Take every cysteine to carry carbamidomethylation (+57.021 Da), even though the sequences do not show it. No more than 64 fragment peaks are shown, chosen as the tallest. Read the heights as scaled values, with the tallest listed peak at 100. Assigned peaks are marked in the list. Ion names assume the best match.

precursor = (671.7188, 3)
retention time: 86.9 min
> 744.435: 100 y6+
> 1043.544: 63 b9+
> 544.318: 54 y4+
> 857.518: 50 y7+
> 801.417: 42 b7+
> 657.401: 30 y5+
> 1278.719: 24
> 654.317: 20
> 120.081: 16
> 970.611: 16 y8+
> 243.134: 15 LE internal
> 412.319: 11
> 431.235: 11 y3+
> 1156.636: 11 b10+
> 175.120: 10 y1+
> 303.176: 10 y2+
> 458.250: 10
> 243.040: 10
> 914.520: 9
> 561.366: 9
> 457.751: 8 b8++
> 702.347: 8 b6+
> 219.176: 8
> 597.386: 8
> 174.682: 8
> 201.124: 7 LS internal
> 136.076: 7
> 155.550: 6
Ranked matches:
  M(ox)KEPLSVLEILSLIQQR: 99%
Modifications: oxidation on M1
Molecular formula: C89H157N23O27S
Precursor mass error: +0.3 ppm
Bonds covered: 11 of 16
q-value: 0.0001
From protein: Exocyst complex component 3-like protein 2 (EXOC3L2, Q2M3D2)
Organism: Homo sapiens
Measured neutral mass: 2012.135 Da

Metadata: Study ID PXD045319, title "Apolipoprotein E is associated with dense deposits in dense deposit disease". Sampled organism(s): Homo sapiens. Recorded for this sample: material: laser-microdissected glomeruli (FFPE kidney biopsy). Protease: trypsin.